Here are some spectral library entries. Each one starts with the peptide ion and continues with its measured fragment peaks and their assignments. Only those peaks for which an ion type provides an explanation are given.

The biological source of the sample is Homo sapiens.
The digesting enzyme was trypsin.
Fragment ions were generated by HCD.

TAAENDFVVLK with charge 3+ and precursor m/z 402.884
102.056 3 Imm-E
120.081 100 Imm-F
129.103 16 y1-H2O
130.087 17 y1-NH3
143.082 2 int(AA)
145.097 19 a2
147.113 35 y1
171.149 7 int(VV-CO)
173.092 26 b2
185.165 8 int(VL-CO)
199.144 13 int(VV)
201.087 11 int(AE)
213.160 3 int(VL)
219.149 5 int(FV-CO)
230.077 3 int(ND)
235.107 4 int(DF-CO)
242.187 5 y2-H2O
244.129 11 b3
247.144 5 int(FV)
260.197 34 y2
263.103 2 int(DF)
315.130 6 int(AEN)
341.108 3 int(END-H2O)
345.178 2 a4
346.212 4 int(FVV)
359.119 3 int(END)
359.266 25 y3
373.172 8 b4
430.157 11 int(AEND)
458.334 32 y4
487.216 5 b5
584.231 3 b6-H2O
585.213 3 b6-NH3
602.242 12 b6
605.403 7 y5
Conf.: firm

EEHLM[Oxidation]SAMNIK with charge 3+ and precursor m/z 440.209
110.072 17 Imm-H
129.103 28 y1-H2O
130.087 23 y1-NH3
147.113 34 y1
246.091 40 int(MN)
260.197 30 y2
319.634 17 b5-H2O²⁺
374.240 34 y3
378.140 88 b3-H2O
396.152 26 b3
491.225 92 b4-H2O
505.281 100 y4
509.234 13 b4
576.319 25 y5
638.258 23 b5-H2O
663.349 24 y6
725.296 24 b6-H2O
Conf.: firm

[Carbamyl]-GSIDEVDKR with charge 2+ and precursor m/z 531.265
160.072 4 a2
173.128 14 int(SI-CO)
175.119 31 y1
188.067 11 b2
201.123 7 int(SI)
229.118 5 int(ID)
245.076 6 int(DE)
273.156 5 a3
283.139 7 b3-H2O
301.151 5 b3
303.214 71 y2
316.150 5 int(SID)
381.193 10 y6²⁺
418.240 12 y3
437.734 7 y7²⁺
481.251 5 y8²⁺
517.308 16 y4
522.749 5 p-NH3²⁺
646.351 31 y5
743.368 8 y6-H2O
744.353 4 y6-NH3
761.378 100 y6
874.463 12 y7
961.495 5 y8
Conf.: firm